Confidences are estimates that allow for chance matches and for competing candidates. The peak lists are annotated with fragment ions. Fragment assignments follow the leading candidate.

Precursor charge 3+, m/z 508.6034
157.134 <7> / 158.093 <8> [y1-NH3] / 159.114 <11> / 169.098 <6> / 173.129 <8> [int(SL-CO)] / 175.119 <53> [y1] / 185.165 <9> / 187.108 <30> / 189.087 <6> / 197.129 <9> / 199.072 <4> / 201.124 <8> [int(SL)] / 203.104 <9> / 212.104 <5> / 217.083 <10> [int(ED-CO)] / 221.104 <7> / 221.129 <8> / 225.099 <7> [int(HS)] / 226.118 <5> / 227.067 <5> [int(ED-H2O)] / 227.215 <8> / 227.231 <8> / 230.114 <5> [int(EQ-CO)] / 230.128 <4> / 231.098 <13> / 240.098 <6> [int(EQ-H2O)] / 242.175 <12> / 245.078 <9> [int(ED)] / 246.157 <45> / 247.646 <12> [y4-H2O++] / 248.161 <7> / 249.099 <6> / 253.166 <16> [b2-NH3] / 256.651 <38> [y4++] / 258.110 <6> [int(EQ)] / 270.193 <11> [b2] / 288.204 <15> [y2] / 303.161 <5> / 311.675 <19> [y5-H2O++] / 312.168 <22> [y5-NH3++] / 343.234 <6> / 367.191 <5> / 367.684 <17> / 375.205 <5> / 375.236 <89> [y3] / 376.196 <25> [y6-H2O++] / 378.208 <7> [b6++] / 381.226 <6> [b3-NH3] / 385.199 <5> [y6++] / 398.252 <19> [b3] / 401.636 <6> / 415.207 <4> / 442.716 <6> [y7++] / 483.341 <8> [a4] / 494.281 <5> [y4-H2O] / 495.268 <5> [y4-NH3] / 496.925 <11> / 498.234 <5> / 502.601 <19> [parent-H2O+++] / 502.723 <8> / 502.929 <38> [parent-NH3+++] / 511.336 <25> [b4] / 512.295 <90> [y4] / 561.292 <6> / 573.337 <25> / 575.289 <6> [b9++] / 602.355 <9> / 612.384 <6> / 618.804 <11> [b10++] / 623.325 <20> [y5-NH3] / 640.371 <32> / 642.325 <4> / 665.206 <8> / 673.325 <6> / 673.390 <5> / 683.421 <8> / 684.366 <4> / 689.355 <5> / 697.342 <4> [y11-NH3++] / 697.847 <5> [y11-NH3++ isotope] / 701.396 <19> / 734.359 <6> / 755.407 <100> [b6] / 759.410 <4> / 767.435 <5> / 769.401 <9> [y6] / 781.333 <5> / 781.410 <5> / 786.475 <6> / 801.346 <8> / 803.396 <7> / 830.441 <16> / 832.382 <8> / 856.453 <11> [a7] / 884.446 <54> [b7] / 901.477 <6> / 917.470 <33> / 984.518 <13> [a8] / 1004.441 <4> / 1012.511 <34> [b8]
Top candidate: LRQLEDEQHSLR (confidence 99%)
Mods: none | Chemical formula: C63H106N22O22 | Calculated mass: 1522.7852 Da | Share of listed intensity explained: 62%
Likely co-fragmented peptide: VSEQGELVR, 2+, precursor 508.77. Ions: b2 (187.108); y5 (573.337); y6 (701.396); y7 (830.441); y8 (917.470)

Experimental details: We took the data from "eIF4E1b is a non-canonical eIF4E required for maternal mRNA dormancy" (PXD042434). Material from Danio rerio was analysed. The peptides come from proteins digested with trypsin. Ion dissociation was performed by HCD.